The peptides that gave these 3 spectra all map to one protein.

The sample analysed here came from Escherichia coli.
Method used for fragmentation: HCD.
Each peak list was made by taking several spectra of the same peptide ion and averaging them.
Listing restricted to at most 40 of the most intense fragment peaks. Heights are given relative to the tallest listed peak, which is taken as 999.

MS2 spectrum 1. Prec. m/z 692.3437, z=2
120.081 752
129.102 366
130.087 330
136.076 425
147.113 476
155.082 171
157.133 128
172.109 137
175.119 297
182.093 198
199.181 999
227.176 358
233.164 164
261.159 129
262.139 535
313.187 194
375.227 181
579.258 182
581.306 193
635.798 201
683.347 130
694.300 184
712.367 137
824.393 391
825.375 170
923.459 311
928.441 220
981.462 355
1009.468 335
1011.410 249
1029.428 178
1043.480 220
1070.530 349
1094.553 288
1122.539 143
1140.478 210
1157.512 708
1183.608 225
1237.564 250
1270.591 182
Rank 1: LLNDTDMAIIDK, carrying a sodium ion in place of a proton (+21.982 Da) at an undetermined site
Confidence: confident
Alternatives: none close
Peak annotations:
120.081 752 ?
129.102 366 y1-18
130.087 330 y1-17
136.076 425 ?
147.113 476 y1
155.082 171 ?
157.133 128 ?
172.109 137 ?
175.119 297 ?
182.093 198 ?
199.181 999 a2
227.176 358 b2
233.164 164 ?
261.159 129 ?
262.139 535 y2
313.187 194 ?
375.227 181 y3
579.258 182 b5
581.306 193 ?
635.798 201 y11(2+)
683.347 130 parent-18(2+)
694.300 184 b6
712.367 137 ?
824.393 391 ?
825.375 170 ?
923.459 311 ?
928.441 220 ?
981.462 355 a9
1009.468 335 b9
1011.410 249 ?
1029.428 178 ?
1043.480 220 y9
1070.530 349 ?
1094.553 288 a10
1122.539 143 b10
1140.478 210 y10-17
1157.512 708 y10
1183.608 225 ?
1237.564 250 b11
1270.591 182 y11

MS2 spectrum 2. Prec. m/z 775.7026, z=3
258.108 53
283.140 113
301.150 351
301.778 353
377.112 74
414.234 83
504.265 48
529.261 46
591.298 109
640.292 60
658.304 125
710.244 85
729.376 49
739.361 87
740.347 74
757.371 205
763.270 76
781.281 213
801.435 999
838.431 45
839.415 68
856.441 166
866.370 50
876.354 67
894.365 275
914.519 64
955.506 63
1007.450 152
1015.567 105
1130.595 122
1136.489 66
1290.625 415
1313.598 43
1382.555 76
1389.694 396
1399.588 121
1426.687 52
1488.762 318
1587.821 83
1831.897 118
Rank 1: NSVIDEVVVC(+57.02)DT(+79.97)IPLSDEIK
Confidence: confident
Alternatives: none close
Peak annotations:
258.108 53 ?
283.140 113 b3-18
301.150 351 b3
301.778 353 ?
377.112 74 ?
414.234 83 b4
504.265 48 y4
529.261 46 b5
591.298 109 y5
640.292 60 b6-18
658.304 125 b6
710.244 85 ?
729.376 49 a7
739.361 87 b7-18
740.347 74 b7-17
757.371 205 b7
763.270 76 ?
781.281 213 ?
801.435 999 y7
838.431 45 b8-18
839.415 68 b8-17
856.441 166 b8
866.370 50 ?
876.354 67 ?
894.365 275 ?
914.519 64 y8
955.506 63 b9
1007.450 152 ?
1015.567 105 ?
1130.595 122 ?
1136.489 66 ?
1290.625 415 ?
1313.598 43 b12-98
1382.555 76 ?
1389.694 396 ?
1399.588 121 ?
1426.687 52 b13-98
1488.762 318 ?
1587.821 83 ?
1831.897 118 ?

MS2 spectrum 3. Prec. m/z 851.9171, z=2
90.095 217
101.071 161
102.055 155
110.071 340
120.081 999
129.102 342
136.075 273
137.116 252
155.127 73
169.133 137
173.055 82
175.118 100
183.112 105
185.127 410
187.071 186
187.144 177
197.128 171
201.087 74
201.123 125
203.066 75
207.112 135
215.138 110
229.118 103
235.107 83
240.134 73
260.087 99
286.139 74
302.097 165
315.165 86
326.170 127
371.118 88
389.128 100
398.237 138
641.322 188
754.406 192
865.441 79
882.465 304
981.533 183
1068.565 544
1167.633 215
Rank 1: FSDGEVSVQINENVR(+10.01)
Confidence: confident
Alternatives: none close
Peak annotations:
90.095 217 ?
101.071 161 imm(Q)
102.055 155 imm(E)
110.071 340 ?
120.081 999 imm(F)
129.102 342 ?
136.075 273 ?
137.116 252 ?
155.127 73 ?
169.133 137 ?
173.055 82 int DG
175.118 100 ?
183.112 105 ?
185.127 410 y1
187.071 186 int GE
187.144 177 ?
197.128 171 ?
201.087 74 ?
201.123 125 int EV-28
203.066 75 int SD
207.112 135 a2
215.138 110 ?
229.118 103 int EV
235.107 83 b2
240.134 73 ?
260.087 99 int SDG
286.139 74 int GEV
302.097 165 int DGE
315.165 86 int SVQ
326.170 127 ?
371.118 88 ?
389.128 100 int SDGE
398.237 138 y3
641.322 188 y5
754.406 192 y6
865.441 79 y7-17
882.465 304 y7
981.533 183 y8
1068.565 544 y9
1167.633 215 y10

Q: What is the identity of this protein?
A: Ribose-phosphate pyrophosphokinase (prs, P0A717).

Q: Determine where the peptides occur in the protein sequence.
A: FSDGEVSVQINENVR (35-49), LLNDTDMAIIDK (183-194), NSVIDEVVVCDTIPLSDEIK (263-282).

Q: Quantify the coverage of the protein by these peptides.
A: 47 of 315 residues, which is 15%.